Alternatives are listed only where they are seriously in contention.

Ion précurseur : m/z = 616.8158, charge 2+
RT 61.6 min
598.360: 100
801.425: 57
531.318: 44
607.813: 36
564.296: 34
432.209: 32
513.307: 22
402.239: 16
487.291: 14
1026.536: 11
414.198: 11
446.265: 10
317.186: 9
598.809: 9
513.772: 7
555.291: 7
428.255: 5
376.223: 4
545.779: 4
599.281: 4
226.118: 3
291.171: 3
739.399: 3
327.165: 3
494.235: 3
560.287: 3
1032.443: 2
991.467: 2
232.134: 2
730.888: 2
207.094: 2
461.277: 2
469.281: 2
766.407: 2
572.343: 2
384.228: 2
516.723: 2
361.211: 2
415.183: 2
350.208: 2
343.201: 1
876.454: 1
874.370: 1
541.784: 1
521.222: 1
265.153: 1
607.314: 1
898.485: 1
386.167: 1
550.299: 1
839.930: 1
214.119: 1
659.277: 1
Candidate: AAVDHPPLPQTS (0.99)
Modified residues: none | Theoretical neutral mass: 1231.6197 Da | Precursor error: -2.2 ppm | Matched intensity: 43% | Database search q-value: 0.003 | Protein: Myeloid cell nuclear differentiation antigen (MNDA, P41218) | Protein positions: 168-179 | Organism: Homo sapiens | Stretches of unproven order: V3-D4, P6-L8
Peaks accounted for:
- 801.425: b8
- 607.813: parent-H2O^2
- 564.296: b11^2
- 432.209: y4
- 1026.536: b10
- 414.198: y4-H2O
- 513.772: b10^2
- 555.291: b11-H2O^2
- 545.779: y10^2
- 226.118: int(PQ)
- 739.399: y7
- 327.165: int(PQT)
- 494.235: b5
- 415.183: y4-NH3
- 876.454: y8
- 898.485: b9

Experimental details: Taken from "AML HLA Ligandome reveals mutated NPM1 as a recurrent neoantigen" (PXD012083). Species of origin: Homo sapiens. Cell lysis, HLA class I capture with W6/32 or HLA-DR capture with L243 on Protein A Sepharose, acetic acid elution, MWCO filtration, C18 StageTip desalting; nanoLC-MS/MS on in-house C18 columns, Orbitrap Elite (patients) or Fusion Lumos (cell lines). Conditions of this sample: material: peripheral blood mononuclear cells; clinical group: acute myeloid leukemia; extract: HLA-bound peptides (immunoprecipitation). Data were acquired on peptides that had not been treated with a protease. Which fragmentation method? CID.